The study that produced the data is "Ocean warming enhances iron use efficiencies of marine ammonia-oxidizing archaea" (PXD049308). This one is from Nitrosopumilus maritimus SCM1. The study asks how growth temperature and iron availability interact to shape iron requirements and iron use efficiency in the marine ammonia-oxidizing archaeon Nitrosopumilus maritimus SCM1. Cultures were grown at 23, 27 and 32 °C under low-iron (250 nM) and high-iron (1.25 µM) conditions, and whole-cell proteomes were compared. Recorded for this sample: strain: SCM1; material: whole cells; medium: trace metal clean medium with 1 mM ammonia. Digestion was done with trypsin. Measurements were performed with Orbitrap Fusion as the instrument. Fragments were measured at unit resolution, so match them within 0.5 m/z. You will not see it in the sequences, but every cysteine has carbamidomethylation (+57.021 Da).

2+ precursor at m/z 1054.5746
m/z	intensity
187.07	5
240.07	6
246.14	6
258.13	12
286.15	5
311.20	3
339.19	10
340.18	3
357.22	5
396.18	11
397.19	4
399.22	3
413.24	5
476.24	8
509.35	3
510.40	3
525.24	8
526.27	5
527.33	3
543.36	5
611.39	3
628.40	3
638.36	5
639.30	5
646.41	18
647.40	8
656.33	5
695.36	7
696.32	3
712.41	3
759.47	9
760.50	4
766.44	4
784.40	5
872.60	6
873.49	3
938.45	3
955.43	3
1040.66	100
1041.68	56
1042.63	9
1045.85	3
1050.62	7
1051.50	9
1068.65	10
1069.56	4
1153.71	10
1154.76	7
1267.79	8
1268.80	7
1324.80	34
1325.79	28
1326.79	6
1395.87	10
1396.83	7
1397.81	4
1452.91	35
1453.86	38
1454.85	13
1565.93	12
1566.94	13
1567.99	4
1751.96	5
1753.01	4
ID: EQVGELGAGNIPALLGLTEAR
Confidence: almost certain
Mods: none
Theoretical neutral mass: 2107.1273 Da
Mass error: +3.5 ppm
Cleavages seen: 14 of 20
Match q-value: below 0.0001
From protein: Elongation factor 2 (fusA, A9A4F5)
Residues: 346-366
Species: Nitrosopumilus maritimus
Observed mass: 2107.135 Da
Stretches of unproven order: E1-Q2, G4-E5, P12-A13, G16-L17, T18-E19, A20-R21
Peaks accounted for: 246.14: y(2), 476.24: y(4), 646.41: y(6), 759.47: y(7), 872.60: y(8), 1040.66: y(10), 1153.71: y(11), 1267.79: y(12), 1324.80: y(13), 1395.87: y(14), 1452.91: y(15), 1565.93: y(16), 1751.96: y(18), 258.13: b(2), 543.36: b(5), 656.33: b(6), 784.40: b(8), 955.43: b(10), 1068.65: b(11), 240.07: b(2)-H2O, 339.19: b(3)-H2O, 396.18: b(4)-H2O, 525.24: b(5)-H2O, 638.36: b(6)-H2O, 695.36: b(7)-H2O, 766.44: b(8)-H2O, 938.45: b(10)-NH3, 1050.62: b(11)-H2O, 1051.50: b(11)-NH3, 1045.85: p-H2O²⁺, 647.40: y(6)+i, 760.50: y(7)+i, 873.49: y(8)+i, 1041.68: y(10)+i, 1069.56: b(11)+i, 1154.76: y(11)+i, 1268.80: y(12)+i, 1325.79: y(13)+i, 1396.83: y(14)+i, 1453.86: y(15)+i, 1566.94: y(16)+i, 1753.01: y(18)+i